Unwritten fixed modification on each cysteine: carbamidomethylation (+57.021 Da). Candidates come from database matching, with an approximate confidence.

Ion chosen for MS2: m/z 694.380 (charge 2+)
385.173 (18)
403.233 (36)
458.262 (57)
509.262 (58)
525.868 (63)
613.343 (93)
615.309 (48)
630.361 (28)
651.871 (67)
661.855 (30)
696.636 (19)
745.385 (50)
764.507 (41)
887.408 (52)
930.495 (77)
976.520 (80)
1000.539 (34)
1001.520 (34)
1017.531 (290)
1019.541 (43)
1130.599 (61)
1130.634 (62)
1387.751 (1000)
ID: SGLISGKDNIIDR
Chance of being right: 0.99
Not ruled out: none close
PTMs: none; Molecular formula: C58H102N18O21; Share of listed intensity explained: 75%; Cleavages seen: 6 of 12; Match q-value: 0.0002; Order not fixed by the main ion series: S1-L3, G6-K7, N9-I10, I11-R13
Annotation:
y3	403.233
b5	458.262
y9²⁺	509.262
y11-H2O²⁺	613.343
y5	630.361
y6	745.385
y8	930.495
y9	1017.531
y10	1130.599
prec	1387.751

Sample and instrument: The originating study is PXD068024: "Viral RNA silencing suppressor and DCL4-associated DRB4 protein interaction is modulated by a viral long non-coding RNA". Biological source: Nicotiana benthamiana. Experimental condition: material: leaf; treatment: TurboID-EYFP-p14 (bait); extract: streptavidin enrichment of biotinylated proteins; dose: 200 µM biotin; time: 40 h post-infiltration plus 6 h biotin; method: timsTOF Pro 2, DDA. Digest: trypsin.